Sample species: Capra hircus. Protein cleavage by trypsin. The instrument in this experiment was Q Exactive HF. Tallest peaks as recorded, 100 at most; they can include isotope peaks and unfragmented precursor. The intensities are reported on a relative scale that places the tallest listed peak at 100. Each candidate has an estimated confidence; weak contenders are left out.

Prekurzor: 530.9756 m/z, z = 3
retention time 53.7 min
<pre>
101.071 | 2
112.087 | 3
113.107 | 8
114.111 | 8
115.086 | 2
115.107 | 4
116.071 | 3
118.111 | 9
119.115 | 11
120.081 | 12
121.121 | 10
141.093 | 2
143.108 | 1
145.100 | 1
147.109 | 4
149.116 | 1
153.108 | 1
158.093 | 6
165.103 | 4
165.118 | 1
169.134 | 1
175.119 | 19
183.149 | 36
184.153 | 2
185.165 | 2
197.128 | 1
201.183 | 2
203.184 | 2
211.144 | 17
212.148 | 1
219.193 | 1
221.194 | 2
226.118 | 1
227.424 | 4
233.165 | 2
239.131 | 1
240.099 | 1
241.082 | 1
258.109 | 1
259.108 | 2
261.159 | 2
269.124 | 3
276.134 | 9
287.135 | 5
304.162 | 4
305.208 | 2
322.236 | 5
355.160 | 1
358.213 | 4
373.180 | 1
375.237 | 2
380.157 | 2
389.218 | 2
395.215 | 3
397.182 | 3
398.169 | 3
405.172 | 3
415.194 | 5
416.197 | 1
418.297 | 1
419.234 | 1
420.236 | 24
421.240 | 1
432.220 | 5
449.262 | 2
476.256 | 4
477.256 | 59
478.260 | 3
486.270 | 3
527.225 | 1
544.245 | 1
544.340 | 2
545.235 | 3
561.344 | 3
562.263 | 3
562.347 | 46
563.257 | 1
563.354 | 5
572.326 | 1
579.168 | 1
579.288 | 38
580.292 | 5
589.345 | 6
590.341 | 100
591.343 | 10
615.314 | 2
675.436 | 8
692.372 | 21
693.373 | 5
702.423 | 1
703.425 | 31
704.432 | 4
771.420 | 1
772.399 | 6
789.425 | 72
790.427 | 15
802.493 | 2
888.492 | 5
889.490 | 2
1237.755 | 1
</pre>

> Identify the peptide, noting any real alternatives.
(itraq8)-DGLIVPIFQER
Est. probability: 0.99
Alternative assignments: nothing close

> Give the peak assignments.
- imm. Q, 101.071
- imm. R-NH3, 112.087
- reporter ion, 113.107
- reporter ion, 114.111
- reporter ion, 115.107
- reporter ion, 118.111
- reporter ion, 119.115
- reporter ion, 121.121
- y1-NH3, 158.093
- int(VP-CO), 169.134
- y1, 175.119
- int(PI-CO), 183.149
- int(PI-CO) 13C, 184.153
- int(VP), 197.128
- int(PI), 211.144
- int(PI) 13C, 212.148
- int(IF-CO), 233.165
- int(QE-H2O), 240.099
- int(QE), 258.109
- int(IF), 261.159
- int(FQ), 276.134
- y2-NH3, 287.135
- y2, 304.162
- int(PIF), 358.213
- int(IFQ), 389.218
- y6++, 395.215
- y3-NH3, 415.194
- y3-NH3 13C, 416.197
- b1, 420.236
- b1 13C, 421.240
- y3, 432.220
- a2, 449.262
- b2, 477.256
- b2 13C, 478.260
- int(PIFQ), 486.270
- y4-NH3, 562.263
- a3, 562.347
- a3 13C, 563.354
- y4, 579.288
- y4 13C, 580.292
- b3, 590.341
- b3 13C, 591.343
- int(PIFQE), 615.314
- a4, 675.436
- y5, 692.372
- y5 13C, 693.373
- b4, 703.425
- b4 13C, 704.432
- y6-H2O, 771.420
- y6-NH3, 772.399
- y6, 789.425
- y6 13C, 790.427
- b5, 802.493
- y7, 888.492
- y7 13C, 889.490

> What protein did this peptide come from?
Alpha-L-fucosidase (FUCA1, A0A452DS14), residues 351 to 361; number of other genes with the same peptide: 4.

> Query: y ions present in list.
y1, y2, y3, y4, y5, y6 and y7.

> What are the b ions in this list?
b1, b2, b3, b4 and b5.

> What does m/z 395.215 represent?
The ion observed at m/z 395.215 is y6++. It represents the last 6 residues (PIFQER), charge 2+.